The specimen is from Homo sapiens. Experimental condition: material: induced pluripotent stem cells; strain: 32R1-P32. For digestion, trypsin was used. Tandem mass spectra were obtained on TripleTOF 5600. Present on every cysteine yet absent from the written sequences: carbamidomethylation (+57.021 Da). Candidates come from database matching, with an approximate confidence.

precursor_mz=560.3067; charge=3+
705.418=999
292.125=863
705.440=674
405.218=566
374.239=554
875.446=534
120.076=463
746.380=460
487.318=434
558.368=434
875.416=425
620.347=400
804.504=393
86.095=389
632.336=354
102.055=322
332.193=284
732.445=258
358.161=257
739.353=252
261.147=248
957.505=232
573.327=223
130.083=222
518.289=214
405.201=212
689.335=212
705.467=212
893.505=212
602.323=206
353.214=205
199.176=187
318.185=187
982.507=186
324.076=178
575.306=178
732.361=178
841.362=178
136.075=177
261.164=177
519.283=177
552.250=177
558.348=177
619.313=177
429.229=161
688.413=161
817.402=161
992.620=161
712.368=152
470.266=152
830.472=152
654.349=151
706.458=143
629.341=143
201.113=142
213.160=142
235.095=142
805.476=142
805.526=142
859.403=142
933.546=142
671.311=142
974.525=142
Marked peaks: y3 +LNK 374.239 | y4 +I 487.318 | y5 +A 558.368 | y6 +F 705.440 | y6²⁺ 353.214 | y7 +V 804.504 | y8 +E 933.546 | b2 +YQ 292.125 | b3 +I 405.218 | b4 +L 518.289 | b5 +N 632.336 | b6 +N 746.380 | b7 +E 875.416 | y6-NH3 688.413 | y11-NH3²⁺ 629.341 | L/I immonium 86.095 | E immonium 102.055 | Y immonium 136.075
Assignment: YQILNNEVFAILNK [0.99]
Mods: none
Monoisotopic mass: 1677.9090 Da
Mass error: -6.4 ppm
Matched intensity: 41%
Bond coverage: 10 of 13
Precursor neutral mass: 1677.898 Da
Order not shown by the fragments: Y1-Q2, L12-K14